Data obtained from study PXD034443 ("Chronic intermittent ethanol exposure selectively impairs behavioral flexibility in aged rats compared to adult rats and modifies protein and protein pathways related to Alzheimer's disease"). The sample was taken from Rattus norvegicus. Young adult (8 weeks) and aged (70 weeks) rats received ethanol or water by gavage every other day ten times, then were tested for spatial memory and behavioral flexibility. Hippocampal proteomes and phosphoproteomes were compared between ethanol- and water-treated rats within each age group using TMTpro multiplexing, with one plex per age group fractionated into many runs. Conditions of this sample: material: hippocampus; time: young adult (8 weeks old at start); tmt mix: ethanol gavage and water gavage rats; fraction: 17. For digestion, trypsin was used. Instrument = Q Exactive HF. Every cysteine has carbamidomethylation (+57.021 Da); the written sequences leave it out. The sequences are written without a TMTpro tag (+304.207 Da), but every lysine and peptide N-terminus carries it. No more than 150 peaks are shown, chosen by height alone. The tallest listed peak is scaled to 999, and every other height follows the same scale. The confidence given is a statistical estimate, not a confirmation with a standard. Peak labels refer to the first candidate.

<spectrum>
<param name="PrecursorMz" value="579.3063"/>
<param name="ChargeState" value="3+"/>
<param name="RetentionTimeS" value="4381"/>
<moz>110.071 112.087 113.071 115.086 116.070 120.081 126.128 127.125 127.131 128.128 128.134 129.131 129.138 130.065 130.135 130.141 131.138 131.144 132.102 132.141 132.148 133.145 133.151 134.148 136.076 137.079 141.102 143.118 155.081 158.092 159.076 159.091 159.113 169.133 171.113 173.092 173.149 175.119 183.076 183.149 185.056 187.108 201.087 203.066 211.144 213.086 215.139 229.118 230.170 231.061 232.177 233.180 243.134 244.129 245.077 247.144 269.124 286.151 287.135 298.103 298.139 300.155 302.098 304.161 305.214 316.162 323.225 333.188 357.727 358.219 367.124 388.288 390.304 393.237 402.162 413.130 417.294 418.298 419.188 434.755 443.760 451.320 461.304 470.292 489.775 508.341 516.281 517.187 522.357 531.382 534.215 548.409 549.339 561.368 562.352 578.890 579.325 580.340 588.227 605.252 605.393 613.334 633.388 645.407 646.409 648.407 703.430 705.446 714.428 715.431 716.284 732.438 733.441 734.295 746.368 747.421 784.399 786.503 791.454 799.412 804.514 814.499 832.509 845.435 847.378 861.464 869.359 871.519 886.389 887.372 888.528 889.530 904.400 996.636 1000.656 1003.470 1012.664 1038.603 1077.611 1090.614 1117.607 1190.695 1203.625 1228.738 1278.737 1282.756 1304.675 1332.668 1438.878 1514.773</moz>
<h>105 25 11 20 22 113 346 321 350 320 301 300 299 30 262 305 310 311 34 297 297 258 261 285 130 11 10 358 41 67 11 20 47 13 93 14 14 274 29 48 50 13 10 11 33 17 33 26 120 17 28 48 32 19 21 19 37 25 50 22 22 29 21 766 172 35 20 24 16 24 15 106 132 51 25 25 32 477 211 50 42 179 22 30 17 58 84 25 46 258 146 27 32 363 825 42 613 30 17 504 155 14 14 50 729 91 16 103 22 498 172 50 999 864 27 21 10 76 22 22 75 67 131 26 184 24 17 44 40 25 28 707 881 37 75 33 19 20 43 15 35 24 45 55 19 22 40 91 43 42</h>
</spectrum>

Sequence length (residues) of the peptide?
13 residues long.

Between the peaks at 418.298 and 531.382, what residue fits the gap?
The separation is 113.084, consistent with leucine or isoleucine (L/I) at residue mass 113.084.

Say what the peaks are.
112.087 = imm. R-NH3, 126.128 = reporter ion, 127.125 = reporter ion, 127.131 = reporter ion, 128.128 = reporter ion, 128.134 = reporter ion, 129.131 = reporter ion, 129.138 = reporter ion, 130.135 = reporter ion, 130.141 = reporter ion, 131.138 = reporter ion, 131.144 = reporter ion, 132.141 = reporter ion, 132.148 = reporter ion, 133.145 = reporter ion, 133.151 = reporter ion, 134.148 = reporter ion, 143.118 = int. GI-CO, 158.092 = y1-NH3+, 159.113 = int. SV-CO, 171.113 = int. GI, 173.092 = int. EA-CO, 175.119 = y1+, 183.076 = int. EA-H2O, 185.056 = int. DS-H2O, 187.108 = int. SV, 201.087 = int. EA, 203.066 = int. DS, 215.139 = int. IE-CO, 229.118 = int. LD, 231.061 = int. DD, 243.134 = int. IE, 244.129 = int. SVG, 245.077 = int. DE, 286.151 = y2-H2O+, 287.135 = y2-NH3+, 300.155 = int. GIE, 302.098 = int. ADD, 304.161 = y2+, 305.214 = intact tag, 390.304 = a1+, 402.162 = y3-NH3+, 418.298 = b1+, 419.188 = y3+, 517.187 = y4-NH3+, 531.382 = b2+, 534.215 = y4+, 588.227 = y5-NH3+, 605.252 = y5+, 646.409 = b3+, 705.446 = a4+, 715.431 = b4-H2O+, 716.284 = y6-H2O+, 733.441 = b4+, 734.295 = y6+, 804.514 = a5+, 814.499 = b5-H2O+, 832.509 = b5+, 847.378 = y7+, 871.519 = b6-H2O+, 886.389 = y8-H2O+, 887.372 = y8-NH3+, 889.530 = b6+, 904.400 = y8+, 1003.470 = y9+

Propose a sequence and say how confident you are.
  ILDSVGIEADDER | 99%

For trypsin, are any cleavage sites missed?
None were missed.

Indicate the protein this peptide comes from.
Large ribosomal subunit protein P2 (Rplp2, P02401), residues 26 to 38 (not unique: other genes encoding it, 1).

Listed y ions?
y1, y2, y3, y4, y5, y6, y7, y8 and y9.

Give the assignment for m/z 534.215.
The m/z 534.215 peak is y4+, meaning the last 4 residues (DDER), charge 1+.